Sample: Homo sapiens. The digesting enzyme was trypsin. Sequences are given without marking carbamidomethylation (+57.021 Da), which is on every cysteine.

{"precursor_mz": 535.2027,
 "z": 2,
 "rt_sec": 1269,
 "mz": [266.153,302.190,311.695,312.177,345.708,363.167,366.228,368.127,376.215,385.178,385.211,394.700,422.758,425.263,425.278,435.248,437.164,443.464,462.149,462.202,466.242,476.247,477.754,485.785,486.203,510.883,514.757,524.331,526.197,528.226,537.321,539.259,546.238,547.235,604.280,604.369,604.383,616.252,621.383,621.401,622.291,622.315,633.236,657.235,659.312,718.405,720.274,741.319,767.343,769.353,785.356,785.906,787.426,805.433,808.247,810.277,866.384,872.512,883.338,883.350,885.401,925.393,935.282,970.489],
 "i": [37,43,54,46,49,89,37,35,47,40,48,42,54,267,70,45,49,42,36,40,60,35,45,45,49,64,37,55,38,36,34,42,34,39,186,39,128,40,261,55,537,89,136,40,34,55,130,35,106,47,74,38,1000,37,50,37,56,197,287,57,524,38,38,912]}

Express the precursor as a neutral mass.
1068.391 Da, from (m/z − 1.00728) × 2.

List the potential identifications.
DAYSS[Phospho]FGSR (fairly high)

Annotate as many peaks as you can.
y6-H3PO4+ 622.291; y7+ 883.338; y5+ 633.236; y6+ 720.274; y7-H3PO4+ 785.356; y4+ 466.242; b7+ 808.247; b4+ 437.164; precursor-H2O++ 526.197